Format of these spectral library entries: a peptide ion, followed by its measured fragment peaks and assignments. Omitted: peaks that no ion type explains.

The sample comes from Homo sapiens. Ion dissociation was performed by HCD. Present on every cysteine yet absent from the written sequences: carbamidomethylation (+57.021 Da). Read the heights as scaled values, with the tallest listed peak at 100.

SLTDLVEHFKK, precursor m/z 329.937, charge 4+
110.072 13 imm. H
129.103 37 y1-H2O
130.087 13 y1-NH3
147.113 18 y1
173.129 100 a2
201.124 77 b2
217.082 10 int(TD)
229.119 11 int(DL)
249.099 31 int(EH-H2O)
257.140 6 int(HF-CO)
257.197 5 y2-H2O
267.109 14 int(EH)
275.208 10 y2
276.171 14 int(FK)
280.172 13 y4^2+
284.161 10 b3-H2O
285.135 15 int(HF)
302.171 10 b3
335.688 51 y5-H2O^2+
344.693 17 y5^2+
366.178 10 int(VEH)
394.227 35 y6^2+
396.167 9 int(EHF-H2O)
399.187 17 b4-H2O
413.233 5 int(HFK)
414.178 10 int(EHF)
417.198 23 b4
422.277 20 y3
450.769 6 y7^2+
513.245 5 int(VEHF)
542.269 8 int(EHFK)
559.336 23 y4
670.367 5 y5-H2O
688.378 17 y5
Posterior probability: 99%